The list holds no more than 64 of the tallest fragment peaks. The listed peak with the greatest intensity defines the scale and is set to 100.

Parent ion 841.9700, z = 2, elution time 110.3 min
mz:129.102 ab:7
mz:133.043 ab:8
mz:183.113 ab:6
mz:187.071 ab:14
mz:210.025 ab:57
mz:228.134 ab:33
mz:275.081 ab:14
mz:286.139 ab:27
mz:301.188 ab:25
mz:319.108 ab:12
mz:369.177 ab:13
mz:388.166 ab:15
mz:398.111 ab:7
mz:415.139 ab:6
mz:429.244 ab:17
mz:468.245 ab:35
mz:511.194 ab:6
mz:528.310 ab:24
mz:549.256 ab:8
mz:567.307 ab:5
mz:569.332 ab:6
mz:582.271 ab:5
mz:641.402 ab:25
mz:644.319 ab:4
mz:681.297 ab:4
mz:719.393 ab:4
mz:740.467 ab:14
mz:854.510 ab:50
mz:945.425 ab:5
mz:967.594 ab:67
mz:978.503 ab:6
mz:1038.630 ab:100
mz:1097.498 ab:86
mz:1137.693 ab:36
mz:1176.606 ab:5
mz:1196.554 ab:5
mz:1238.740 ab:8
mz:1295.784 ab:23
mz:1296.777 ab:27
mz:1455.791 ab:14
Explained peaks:
  301.188 y3 +GPK
  429.244 y4 +Q
  528.310 y5 +V
  641.402 y6 +I
  740.467 y7 +V
  854.510 y8 +N
  967.594 y9 +L
  1038.630 y10 +A
  1137.693 y11 +V
  1238.740 y12 +T
  1295.784 y13 +G
  1455.791 y14 +C(+57.02)
  228.134 b2 +LN
  388.166 b3 +C(+57.02)
  129.102 y1-H2O
  719.393 y14-H2O^2
  275.081 internal NC(+57.02)
  319.108 internal C(+57.02)GT
  133.043 Imm-C(cam)
  1296.777 y13 M+1
Best hit: LNC(+57.02)GTVALNVIVQGPK, secure
Monoisotopic mass: 1681.9185 Da
Precursor mass error: +4.1 ppm
Intensity explained: 63%
Bonds covered: 12 of 15
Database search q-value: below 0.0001
Protein: Insulin-degrading enzyme (CELE_F44E7.4, O16249)
Residues: 881-896
Species: Caenorhabditis elegans
Observed mass: 1681.925 Da

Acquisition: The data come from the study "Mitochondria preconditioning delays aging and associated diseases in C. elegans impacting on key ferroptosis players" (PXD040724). The sample under study is from Caenorhabditis elegans. The sample: material: whole worms; extract: tryptic digest of worm lysate. enzyme=trypsin. For these measurements the instrument was Q Exactive.